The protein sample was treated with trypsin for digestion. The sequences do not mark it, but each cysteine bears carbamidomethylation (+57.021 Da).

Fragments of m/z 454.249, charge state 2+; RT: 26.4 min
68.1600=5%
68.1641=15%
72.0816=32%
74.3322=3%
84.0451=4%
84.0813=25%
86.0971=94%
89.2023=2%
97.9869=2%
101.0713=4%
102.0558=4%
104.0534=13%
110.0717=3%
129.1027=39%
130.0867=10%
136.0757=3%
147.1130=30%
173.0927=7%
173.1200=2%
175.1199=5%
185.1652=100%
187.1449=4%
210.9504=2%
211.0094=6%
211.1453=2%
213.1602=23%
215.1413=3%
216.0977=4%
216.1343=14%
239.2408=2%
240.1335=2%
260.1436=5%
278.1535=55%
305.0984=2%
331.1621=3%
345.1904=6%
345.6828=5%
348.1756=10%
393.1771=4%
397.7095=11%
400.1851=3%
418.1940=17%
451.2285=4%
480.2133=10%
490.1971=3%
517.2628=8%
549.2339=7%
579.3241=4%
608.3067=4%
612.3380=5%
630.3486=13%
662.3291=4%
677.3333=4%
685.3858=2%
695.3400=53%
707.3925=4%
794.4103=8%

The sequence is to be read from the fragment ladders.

The precursor, m/z 454.249 with charge state 2+, has neutral mass 906.483 Da.

Starting from water plus a proton (19.018), the y series reads from the C-terminus:
y1 147.1130: +128.0952 = K
y2 278.1535: +131.0405 = M
y3 393.1771: +115.0236 = D
y4 480.2133: +87.0362 = S
y5 608.3067: +128.0934 = K
y6 695.3400: +87.0333 = S
y7 794.4103: +99.0703 = V
Remainder from the last y ion to MH+: 113.08 = L/I

The b ions, taken from the N-terminus, build up from a proton (1.007):
b2 213.1602: +212.1529 = a gap consistent with L/I + V
b? 630.3486: +417.1884 = unidentified residues
Remainder from the last b ion to MH+ minus water: 259.13 = a gap consistent with K + M

Match: LVSKSDMK, calculated mass 906.484 Da. The masses do not tell L from I, so that choice is not read from the ladders.

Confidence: 99%
Labelled peaks: 185.1652 -> a(2)+, 86.0971 -> immonium L/I, 278.1535 -> y(2)+, 695.3400 -> y(6)+, 129.1027 -> y(1)-H2O+, 72.0816 -> immonium V, 147.1130 -> y(1)+, 84.0813 -> immonium K-NH3, 213.1602 -> b(2)+, 418.1940 -> SKSD internal, 216.1343 -> SK internal, 104.0534 -> immonium M, 630.3486 -> b(6)+, 397.7095 -> y(7)++, 480.2133 -> y(4)+, 130.0867 -> y(1)-NH3+, 348.1756 -> y(6)++, 794.4103 -> y(7)+, 260.1436 -> y(2)-H2O+, 612.3380 -> b(6)-H2O+, 677.3333 -> y(6)-H2O+, 608.3067 -> y(5)+, 393.1771 -> y(3)+, 331.1621 -> KSD internal